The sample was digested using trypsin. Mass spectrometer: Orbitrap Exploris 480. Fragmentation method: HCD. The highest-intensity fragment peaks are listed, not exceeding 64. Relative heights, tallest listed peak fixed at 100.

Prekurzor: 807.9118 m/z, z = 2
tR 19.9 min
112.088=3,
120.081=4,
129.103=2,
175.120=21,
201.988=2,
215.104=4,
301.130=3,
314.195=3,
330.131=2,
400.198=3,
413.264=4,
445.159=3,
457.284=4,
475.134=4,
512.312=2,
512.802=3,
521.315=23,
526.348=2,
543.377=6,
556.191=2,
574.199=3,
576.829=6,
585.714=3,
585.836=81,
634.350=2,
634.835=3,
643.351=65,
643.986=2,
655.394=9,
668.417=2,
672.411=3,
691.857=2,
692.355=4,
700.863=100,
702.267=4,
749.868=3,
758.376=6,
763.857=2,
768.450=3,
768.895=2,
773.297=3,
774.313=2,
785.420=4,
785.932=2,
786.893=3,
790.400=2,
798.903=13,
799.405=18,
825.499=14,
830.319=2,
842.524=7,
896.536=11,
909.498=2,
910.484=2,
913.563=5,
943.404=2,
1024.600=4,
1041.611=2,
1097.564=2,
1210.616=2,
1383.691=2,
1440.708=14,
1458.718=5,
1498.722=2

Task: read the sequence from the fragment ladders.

The precursor ion at m/z 807.9118 carries charge 2+, so its neutral mass is 1613.809 Da.

For the y series, read from the C-terminus and start from water plus a proton (19.018):
y1 175.120: +156.102 = R
y 543.377: +368.257 = a stretch that the mass alone does not identify
y 672.411: +129.034 = E
y 842.524: +170.113 = a gap (could be A + V, or G + L/I, in either order)
y 913.563: +71.039 = A
y 1041.611: +128.048 = Q
Last y ion to MH+: 573.21 = a stretch that the mass alone does not identify

b series read N-terminus first; origin at a proton (1.007):
b2 215.104: +214.097 = a gap (could be D + V, in either order)
b3 330.131: +115.027 = D
b4 445.159: +115.028 = D
b5 574.199: +129.040 = E
b6 702.267: +128.068 = Q
b7 773.297: +71.030 = A
b8 830.319: +57.022 = G
b9 943.404: +113.085 = L/I
b 1440.708: +497.304 = a stretch that the mass alone does not identify
End of the b ladder to MH+ - H2O: 156.10 = R

Reading, N- to C-terminus: (214.097 Da)DDEQAGLE(368.257 Da)R (unresolved stretches are given as masses). Each L may be isoleucine.

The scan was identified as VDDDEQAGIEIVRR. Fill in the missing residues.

Gap 214.097 -> VD (214.095)
Gap 368.257 -> IVR (368.254)
Its calculated mass is 1613.801 Da, and the precursor gives 1613.809.

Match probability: 0.99
Peak labels:
112.09 imm. R-NH3
175.12 y1
215.10 b2
314.20 y2-NH3
330.13 b3
413.26 y3-NH3
445.16 b4
457.28 y8++
475.13 int DDDE
512.31 y9-H2O++
512.80 y9-NH3++
521.32 y9++
526.35 y4-NH3
543.38 y4
556.19 b5-H2O
574.20 b5
576.83 y10-H2O++
585.84 y10++
634.35 y11-H2O++
634.84 y11-NH3++
643.35 y11++
655.39 y5-NH3
672.41 y5
691.86 y12-H2O++
692.36 y12-NH3++
700.86 y12++
702.27 b6
749.87 y13-NH3++
758.38 y13++
773.30 b7
798.90 precursor-H2O++
799.41 precursor-NH3++
825.50 y7-NH3
830.32 b8
842.52 y7
896.54 y8-NH3
913.56 y8
943.40 b9
1024.60 y9-NH3
1041.61 y9
1383.69 y12-NH3
1440.71 b13
1498.72 y13-NH3